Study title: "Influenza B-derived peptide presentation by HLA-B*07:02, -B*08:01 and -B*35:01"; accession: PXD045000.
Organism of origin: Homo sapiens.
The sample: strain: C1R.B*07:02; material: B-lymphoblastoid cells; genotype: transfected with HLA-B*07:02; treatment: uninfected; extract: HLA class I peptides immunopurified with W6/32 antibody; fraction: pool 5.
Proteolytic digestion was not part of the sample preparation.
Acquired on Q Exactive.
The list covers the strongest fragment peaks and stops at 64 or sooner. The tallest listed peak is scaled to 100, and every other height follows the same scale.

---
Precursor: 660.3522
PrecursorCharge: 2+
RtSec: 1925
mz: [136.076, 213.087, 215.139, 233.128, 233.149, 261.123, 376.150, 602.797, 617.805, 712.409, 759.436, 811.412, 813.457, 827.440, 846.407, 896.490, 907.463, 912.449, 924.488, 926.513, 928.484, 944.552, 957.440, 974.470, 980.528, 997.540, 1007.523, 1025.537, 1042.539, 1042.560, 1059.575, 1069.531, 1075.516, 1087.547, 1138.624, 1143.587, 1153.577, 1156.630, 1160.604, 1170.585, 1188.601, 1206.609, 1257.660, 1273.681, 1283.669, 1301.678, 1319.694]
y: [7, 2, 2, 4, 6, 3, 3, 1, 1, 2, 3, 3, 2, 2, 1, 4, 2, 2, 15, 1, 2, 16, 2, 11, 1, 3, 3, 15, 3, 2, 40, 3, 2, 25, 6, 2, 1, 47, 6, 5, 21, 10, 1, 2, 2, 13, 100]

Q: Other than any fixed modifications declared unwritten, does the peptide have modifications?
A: Negative.

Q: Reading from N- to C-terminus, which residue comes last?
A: L/I, leucine or isoleucine.

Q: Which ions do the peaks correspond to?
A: immonium Y 136.076; internal-PD 213.087; y(2)-H2O 215.139; a(2) 233.128; y(2) 233.149; b(2) 261.123; b(3) 376.150; y(6) 759.436; b(7) 846.407; y(8) 944.552; b(8)-NH3 957.440; b(8) 974.470; y(9)-NH3 1042.560; y(9) 1059.575; b(9)-H2O 1069.531; b(9) 1087.547; y(10)-H2O 1138.624; y(10) 1156.630; a(10) 1160.604; b(10)-H2O 1170.585; b(10) 1188.601; precursor 1319.694

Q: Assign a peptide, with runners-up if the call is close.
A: YPDGKREQITL - very strong